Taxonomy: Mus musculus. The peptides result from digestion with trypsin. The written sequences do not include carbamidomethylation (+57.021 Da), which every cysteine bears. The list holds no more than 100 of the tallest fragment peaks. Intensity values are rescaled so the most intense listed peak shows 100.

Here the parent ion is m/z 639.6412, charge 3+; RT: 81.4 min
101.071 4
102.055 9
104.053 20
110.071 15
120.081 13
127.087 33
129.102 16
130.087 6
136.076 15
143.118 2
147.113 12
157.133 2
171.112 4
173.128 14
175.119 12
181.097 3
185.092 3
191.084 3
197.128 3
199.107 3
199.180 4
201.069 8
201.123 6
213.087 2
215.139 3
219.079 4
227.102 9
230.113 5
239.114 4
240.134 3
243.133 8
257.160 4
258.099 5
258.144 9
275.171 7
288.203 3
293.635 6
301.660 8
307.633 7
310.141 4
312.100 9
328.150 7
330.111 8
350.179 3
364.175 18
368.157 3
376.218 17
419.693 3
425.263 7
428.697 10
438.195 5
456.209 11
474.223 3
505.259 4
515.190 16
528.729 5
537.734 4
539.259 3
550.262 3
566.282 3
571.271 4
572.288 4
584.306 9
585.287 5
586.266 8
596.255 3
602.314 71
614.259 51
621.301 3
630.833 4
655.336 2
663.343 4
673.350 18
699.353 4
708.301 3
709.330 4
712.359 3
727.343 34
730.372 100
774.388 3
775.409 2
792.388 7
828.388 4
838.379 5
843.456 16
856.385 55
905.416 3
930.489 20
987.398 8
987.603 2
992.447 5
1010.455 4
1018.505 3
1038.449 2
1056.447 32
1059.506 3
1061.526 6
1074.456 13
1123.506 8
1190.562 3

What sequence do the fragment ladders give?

The precursor, m/z 639.6412 with charge state 3+, has neutral mass 1915.902 Da.

y fragments, read from the C-terminus, starting with one water and one proton (19.018):
y1 147.113: +128.095 = K
y2 275.171: +128.058 = Q
y3 376.218: +101.047 = T
y4 505.259: +129.041 = E
y5 602.314: +97.055 = P
y6 673.350: +71.036 = A
y7 730.372: +57.022 = G
y8 843.456: +113.084 = L/I
y9 930.489: +87.033 = S
y10 1061.526: +131.037 = M
y11 1190.562: +129.036 = E
Remainder from the last y ion to MH+: 726.35 = an unassigned stretch

The b series goes from the N-terminus, and its starting value is a proton (1.007):
b2 239.114: +238.107 = a gap consistent with H + T
b3 368.157: +129.043 = E
b4 515.190: +147.033 = M(+15.99)
b5 614.259: +99.069 = V
b6 727.343: +113.084 = L/I
b7 856.385: +129.042 = E
b9 1074.456: +218.071 = a gap consistent with A + M(+15.99), or M + S

Combined: <gap 238.107>EM(+15.99)VLEMSLGAPETQK. These steps give only the mass of each gap. Leu and Ile weigh the same, so both are written L.

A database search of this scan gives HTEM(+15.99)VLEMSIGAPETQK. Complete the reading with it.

238.107 Da is HT, whose residues add up to 238.107.
Whole peptide: calculated 1915.902 Da, measured 1915.902.

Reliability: 99%
What each peak is: 730.372 [y7], 602.314 [y5], 856.385 [b7], 614.259 [b5], 727.343 [b6], 1056.447 [b9-H2O], 104.053 [imm M], 930.489 [y9], 673.350 [y6], 364.175 [b6²⁺], 376.218 [y3], 129.102 [y1-H2O], 843.456 [y8], 515.190 [b4], 110.071 [imm H], 173.128 [internal SI-CO], 1074.456 [b9], 147.113 [y1], 456.209 [internal PETQ], 428.697 [b7²⁺], 584.306 [y5-H2O], 227.102 [internal PE], 102.055 [imm E], 258.144 [y2-NH3], 586.266 [a5], 201.069 [internal MS-H2O], 243.133 [internal LE], 301.660 [y5²⁺], 328.150 [internal PET], 307.633 [b5²⁺], 275.171 [y2], 792.388 [b7-CH4SO], 201.123 [internal SI], 130.087 [y1-NH3], 1061.526 [y10], 838.379 [b7-H2O], 528.729 [b9-H2O²⁺], 230.113 [internal TQ], 585.287 [y5-NH3], 258.099 [b4²⁺], 663.343 [b6-CH4SO], 239.114 [b2], 101.071 [imm Q], 1010.455 [b9-CH4SO], 709.330 [b6-H2O], 257.160 [y2-H2O], 310.141 [internal PET-H2O], 505.259 [y4], 699.353 [a6], 219.079 [internal MS], 537.734 [b9²⁺], 828.388 [a7], 171.112 [internal IG], 550.262 [b5-CH4SO], 1190.562 [y11], 712.359 [y7-H2O], 215.139 [internal LE-CO], 199.107 [internal PE-CO], 368.157 [b3], 191.084 [internal MS-CO], 419.693 [b7-H2O²⁺], 143.118 [internal IG-CO], 655.336 [y6-H2O]